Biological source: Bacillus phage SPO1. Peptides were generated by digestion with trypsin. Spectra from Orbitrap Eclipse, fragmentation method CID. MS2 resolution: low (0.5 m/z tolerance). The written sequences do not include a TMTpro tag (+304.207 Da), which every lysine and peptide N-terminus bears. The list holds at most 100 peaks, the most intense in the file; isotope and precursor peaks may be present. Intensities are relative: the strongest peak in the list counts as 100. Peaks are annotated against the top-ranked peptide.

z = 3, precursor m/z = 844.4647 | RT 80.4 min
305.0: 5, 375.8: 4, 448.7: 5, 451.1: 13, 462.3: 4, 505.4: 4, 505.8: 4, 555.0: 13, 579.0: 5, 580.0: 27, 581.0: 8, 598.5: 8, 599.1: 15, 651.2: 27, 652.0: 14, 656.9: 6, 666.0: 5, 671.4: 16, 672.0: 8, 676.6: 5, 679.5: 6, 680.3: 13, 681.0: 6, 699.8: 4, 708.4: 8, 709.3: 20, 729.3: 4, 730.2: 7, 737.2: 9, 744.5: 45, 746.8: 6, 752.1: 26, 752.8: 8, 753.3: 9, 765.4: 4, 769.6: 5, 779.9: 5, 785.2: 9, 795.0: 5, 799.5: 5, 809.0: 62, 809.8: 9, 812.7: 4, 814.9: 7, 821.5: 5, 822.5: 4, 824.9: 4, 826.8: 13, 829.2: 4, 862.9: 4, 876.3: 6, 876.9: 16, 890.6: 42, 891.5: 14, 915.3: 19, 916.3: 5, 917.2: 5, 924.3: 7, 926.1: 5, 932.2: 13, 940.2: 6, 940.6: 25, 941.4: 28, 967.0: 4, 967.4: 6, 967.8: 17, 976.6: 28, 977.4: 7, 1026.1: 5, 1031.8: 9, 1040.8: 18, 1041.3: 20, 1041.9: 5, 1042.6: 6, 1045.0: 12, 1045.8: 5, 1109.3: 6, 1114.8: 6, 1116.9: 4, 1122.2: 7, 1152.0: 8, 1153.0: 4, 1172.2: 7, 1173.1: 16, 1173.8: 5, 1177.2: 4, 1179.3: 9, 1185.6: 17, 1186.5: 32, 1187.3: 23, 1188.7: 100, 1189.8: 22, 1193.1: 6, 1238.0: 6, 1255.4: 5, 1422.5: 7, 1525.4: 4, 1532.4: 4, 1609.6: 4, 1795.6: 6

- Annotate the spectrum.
  451.1  y1
462.3  b3++
505.8  b4++
555.0  b5++
580.0  y2
581.0  y2 M+1
599.1  b6++
651.2  y3
652.0  y3 M+1
671.4  b7-H2O++
680.3  b7++
709.3  a1 or b8++
737.2  b1
744.5  b9++
752.1  y4 or y11-H2O++
809.0  b10++
890.6  b11++
915.3  y5
916.3  y5 M+1
932.2  b12-H2O++ or b12-NH3++
941.4  b12++
967.8  b13-NH3++ or b13-H2O++
976.6  b13++
1031.8  b14-H2O++
1041.3  b14++
1422.5  y10

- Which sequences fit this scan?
  1) KGESVSYGAEYTAEK (prob. 0.99)